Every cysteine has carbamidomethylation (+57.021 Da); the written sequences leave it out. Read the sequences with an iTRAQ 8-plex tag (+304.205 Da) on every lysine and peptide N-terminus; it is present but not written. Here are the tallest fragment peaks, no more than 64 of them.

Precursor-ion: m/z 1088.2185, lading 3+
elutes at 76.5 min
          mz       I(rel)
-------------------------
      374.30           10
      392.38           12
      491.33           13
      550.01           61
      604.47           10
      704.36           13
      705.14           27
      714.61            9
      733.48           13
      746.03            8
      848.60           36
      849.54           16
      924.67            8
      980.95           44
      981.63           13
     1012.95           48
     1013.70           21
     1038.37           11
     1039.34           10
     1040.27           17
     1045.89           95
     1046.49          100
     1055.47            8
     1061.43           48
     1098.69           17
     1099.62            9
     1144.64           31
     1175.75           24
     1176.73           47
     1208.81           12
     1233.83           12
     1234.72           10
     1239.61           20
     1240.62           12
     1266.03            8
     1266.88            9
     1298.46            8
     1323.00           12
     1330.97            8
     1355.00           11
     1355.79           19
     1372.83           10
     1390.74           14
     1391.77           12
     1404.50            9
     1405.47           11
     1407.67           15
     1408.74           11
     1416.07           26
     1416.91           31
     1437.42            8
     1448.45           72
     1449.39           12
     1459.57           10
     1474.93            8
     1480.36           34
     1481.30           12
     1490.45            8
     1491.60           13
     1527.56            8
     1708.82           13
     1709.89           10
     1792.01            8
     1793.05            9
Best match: SVLEDM(ox)EDSVLAVM(ox)PPDIAAEAQALRR
Conf.: very likely
Close rivals: none found
Modifications: oxidation on M6 and oxidation on M14 | Elemental formula: C131[13C]7H232N37[15N]O48S2 | Mass error: -5.9 ppm | Share of listed intensity explained: 27% | Cleavages seen: 10 of 26 | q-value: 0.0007 | Precursor neutral mass: 3261.634 Da | Stretches of unproven order: M6-D8, S9-V13, P15-D17, I18-E21, A22-R27
Peaks accounted for: {"714.61": "y6", "1098.69": "y10", "550.01": "y10²⁺", "704.36": "y13²⁺", "1012.95": "y19²⁺", "392.38": "b1", "491.33": "b2", "604.47": "b3", "733.48": "b4", "848.60": "b5", "1239.61": "b8", "1708.82": "b13", "1390.74": "y13-NH3", "1407.67": "b10-H2O or y13", "849.54": "b5 13C", "1099.62": "y10 13C", "1240.62": "b8 13C", "1391.77": "y13-NH3 13C", "1709.89": "b13 13C"}

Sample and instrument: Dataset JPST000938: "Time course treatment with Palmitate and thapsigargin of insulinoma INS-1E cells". Species: Rattus rattus. Digestion was done with trypsin. Acquisition details: instrument LTQ Orbitrap Velos, fragmentation CID. Low-resolution MS/MS; allow 0.5 m/z on fragment masses.